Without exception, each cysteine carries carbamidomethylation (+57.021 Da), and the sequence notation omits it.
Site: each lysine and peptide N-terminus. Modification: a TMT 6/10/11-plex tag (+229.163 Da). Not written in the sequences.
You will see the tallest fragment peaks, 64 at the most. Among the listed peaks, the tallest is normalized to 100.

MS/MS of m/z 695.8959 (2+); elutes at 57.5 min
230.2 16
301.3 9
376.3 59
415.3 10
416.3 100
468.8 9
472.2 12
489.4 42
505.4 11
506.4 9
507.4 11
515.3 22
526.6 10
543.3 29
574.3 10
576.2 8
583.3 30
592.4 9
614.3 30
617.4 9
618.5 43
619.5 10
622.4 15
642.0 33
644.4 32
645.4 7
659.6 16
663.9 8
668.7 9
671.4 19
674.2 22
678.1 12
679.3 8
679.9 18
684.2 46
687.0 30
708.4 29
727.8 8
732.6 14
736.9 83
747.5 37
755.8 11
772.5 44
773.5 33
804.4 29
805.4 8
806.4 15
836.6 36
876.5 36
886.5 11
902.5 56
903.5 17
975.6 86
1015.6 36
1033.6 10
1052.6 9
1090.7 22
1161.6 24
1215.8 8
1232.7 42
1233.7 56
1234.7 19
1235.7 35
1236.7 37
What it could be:
- ADVEEEIK, probability 99%
Mods: only the fixed ones
Calculated monoisotopic mass: 1389.7757 Da
Error: +1.1 ppm
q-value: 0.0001
Organism: Homo sapiens
Measured neutral mass: 1389.777 Da
Order taken from the database: none
Assigned peaks: 301.3 [b1] | 376.3 [y1] | 416.3 [b2] | 489.4 [y2] | 515.3 [b3] | 618.5 [y3] | 619.5 [y3 M+1] | 644.4 [b4] | 645.4 [b4 M+1] | 687.0 [precursor-H2O++] | 747.5 [y4] | 876.5 [y5] | 902.5 [b6] | 903.5 [b6 M+1] | 975.6 [y6] | 1015.6 [b7] | 1090.7 [y7]

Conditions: The sample derives from Homo sapiens. Sample details: run type: fraction series; strain: Jurkat; material: cells; health: T-cell acute lymphoblastic leukemia cell line; time: 4 hours; tmt channels: vehicle (DMSO) x3, ALV1 1 µM, ALV2 1 µM; fraction: 21. Enzymatic digestion was performed using trypsin. Mass spectrometer Orbitrap Fusion Lumos, fragmentation CID. Fragment m/z values are accurate only to about 0.5.